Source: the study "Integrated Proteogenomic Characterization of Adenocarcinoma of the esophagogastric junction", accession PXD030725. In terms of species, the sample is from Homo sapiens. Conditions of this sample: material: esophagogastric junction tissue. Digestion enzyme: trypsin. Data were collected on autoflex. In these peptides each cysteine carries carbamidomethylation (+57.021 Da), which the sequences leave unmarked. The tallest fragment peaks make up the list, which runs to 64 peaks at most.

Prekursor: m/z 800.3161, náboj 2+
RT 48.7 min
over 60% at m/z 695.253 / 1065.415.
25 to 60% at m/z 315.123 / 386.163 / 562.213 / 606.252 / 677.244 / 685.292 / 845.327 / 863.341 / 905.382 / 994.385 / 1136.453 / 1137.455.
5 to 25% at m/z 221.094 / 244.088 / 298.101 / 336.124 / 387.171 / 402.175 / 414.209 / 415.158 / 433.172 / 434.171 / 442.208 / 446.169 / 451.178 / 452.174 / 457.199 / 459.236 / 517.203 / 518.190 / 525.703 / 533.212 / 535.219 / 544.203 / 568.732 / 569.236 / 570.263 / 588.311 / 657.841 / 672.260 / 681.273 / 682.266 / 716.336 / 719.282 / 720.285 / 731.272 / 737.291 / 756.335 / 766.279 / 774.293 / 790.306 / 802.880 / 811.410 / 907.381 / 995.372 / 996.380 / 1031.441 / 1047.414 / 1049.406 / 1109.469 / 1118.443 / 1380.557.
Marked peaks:
y2: 221.094
b3-H2O: 298.101
y3: 336.124
internal AAQD: 386.163
internal PAMAA: 442.208
y4-H2O: 446.169
internal EGYT: 451.178
y5-H2O: 517.203
y5-NH3: 518.190
y5: 535.219
b5-H2O: 562.213
y6: 606.252
b6-H2O: 677.244
b6: 695.253
y7-H2O: 719.282
y7: 737.291
b7-H2O: 774.293
b8-H2O: 845.327
b8: 863.341
y9: 905.382
b9: 994.385
b10-H2O: 1047.414
b10: 1065.415
b11-H2O: 1118.443
b11: 1136.453
b11 M+1: 1137.455
Top candidate: EEGYTDPAMAAQDAM [almost certain, 99%]
Elemental formula: C65H98N16O27S2; Precursor mass error: -3.3 ppm; Intensity explained: 61%; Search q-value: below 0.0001; Protein match: Annexin A10 (ANXA10, Q9UJ72); Protein positions: 164-178; Species: Homo sapiens; Observed mass: 1598.618 Da